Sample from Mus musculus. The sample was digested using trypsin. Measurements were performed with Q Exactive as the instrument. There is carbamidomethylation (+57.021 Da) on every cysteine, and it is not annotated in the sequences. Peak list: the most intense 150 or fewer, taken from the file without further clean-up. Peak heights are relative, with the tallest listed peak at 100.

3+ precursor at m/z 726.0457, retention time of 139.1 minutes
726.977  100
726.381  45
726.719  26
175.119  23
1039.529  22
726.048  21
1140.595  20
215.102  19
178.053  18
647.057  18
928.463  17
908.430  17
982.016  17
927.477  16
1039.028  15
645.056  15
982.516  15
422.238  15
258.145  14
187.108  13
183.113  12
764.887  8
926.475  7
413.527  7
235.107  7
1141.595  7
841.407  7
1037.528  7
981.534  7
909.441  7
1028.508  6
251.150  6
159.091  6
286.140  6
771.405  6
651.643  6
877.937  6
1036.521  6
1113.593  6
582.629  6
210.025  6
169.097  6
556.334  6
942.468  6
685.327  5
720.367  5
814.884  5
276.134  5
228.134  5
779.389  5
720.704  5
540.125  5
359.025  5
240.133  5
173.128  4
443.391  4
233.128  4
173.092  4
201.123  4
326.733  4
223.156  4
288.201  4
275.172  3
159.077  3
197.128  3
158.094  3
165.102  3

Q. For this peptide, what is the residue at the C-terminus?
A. K, that is, lysine.

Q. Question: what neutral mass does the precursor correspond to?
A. Using (m/z − 1.00728) × 3, the mass is 2175.115 Da.

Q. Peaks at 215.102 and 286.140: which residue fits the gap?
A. Delta = 71.038; match: alanine (A) (residue mass 71.037).

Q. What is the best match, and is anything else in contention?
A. {"VDAENRLQTLKEELDFQK": "very strong, 99%"}

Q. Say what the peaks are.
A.
275.172	y2+
422.238	y3+
779.389	y6+
908.430	y7+
1036.521	y8+
981.534	y16++
1039.028	y17++
215.102	b2+
286.140	b3+
685.327	b6+
926.475	b8+
1140.595	b10+
877.937	b15++
942.468	b16-H2O++
187.108	a2+
258.145	a3+
720.367	parent-NH3+++
726.048	parent+++
720.704	parent-NH3+++ isotope
726.381	parent+++ isotope
726.719	parent+++ 2nd isotope
909.441	y7+ isotope
1037.528	y8+ isotope
1039.529	y17++ isotope
1141.595	b10+ isotope